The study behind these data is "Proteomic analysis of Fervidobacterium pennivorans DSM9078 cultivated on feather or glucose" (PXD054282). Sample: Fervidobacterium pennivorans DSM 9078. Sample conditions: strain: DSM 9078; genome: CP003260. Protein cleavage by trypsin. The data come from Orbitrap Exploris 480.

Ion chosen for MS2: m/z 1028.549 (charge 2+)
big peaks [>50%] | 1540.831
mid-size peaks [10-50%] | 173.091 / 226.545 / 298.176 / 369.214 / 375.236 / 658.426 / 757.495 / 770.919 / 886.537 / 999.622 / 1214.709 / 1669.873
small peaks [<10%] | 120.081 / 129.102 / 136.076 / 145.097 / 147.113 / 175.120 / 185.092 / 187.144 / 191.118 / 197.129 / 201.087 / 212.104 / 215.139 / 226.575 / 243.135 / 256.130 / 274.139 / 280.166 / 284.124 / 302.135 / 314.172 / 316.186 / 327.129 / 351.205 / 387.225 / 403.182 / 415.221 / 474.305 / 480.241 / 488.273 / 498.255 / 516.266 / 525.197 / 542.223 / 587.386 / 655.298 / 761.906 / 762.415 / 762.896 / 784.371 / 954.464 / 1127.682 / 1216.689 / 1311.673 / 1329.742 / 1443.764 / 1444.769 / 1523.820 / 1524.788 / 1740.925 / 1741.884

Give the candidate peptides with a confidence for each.
  LTTAEPNDSQLEVALVSLR: 99%

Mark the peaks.
145.097 -> TA-CO internal; 173.091 -> TA internal; 175.120 -> y_1; 187.144 -> a_2; 197.129 -> b_2-H2O; 201.087 -> AE internal; 212.104 -> PN internal; 215.139 -> b_2; 243.135 -> LE internal; 256.130 -> TTA-H2O internal; 274.139 -> TTA internal; 284.124 -> TAE-H2O internal; 298.176 -> b_3-H2O; 302.135 -> TAE internal; 316.186 -> b_3; 327.129 -> PND internal; 369.214 -> b_4-H2O; 375.236 -> y_3; 387.225 -> b_4; 403.182 -> TTAE internal; 474.305 -> y_4; 488.273 -> a_5; 498.255 -> b_5-H2O; 516.266 -> b_5; 542.223 -> PNDSQ internal; 587.386 -> y_5; 658.426 -> y_6; 757.495 -> y_7; 761.906 -> y_14-H2O++; 762.415 -> y_14-NH3++; 770.919 -> y_14++; 886.537 -> y_8; 999.622 -> y_9; 1127.682 -> y_10; 1214.709 -> y_11; 1329.742 -> y_12; 1443.764 -> y_13; 1444.769 -> y_13 isotope; 1523.820 -> y_14-NH3; 1540.831 -> y_14; 1669.873 -> y_15; 1740.925 -> y_16

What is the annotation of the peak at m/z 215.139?
m/z 215.139 is due to b_2, that is, the first 2 residues (LT), charge 1+.

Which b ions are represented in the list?
b2, b3, b4 and b5.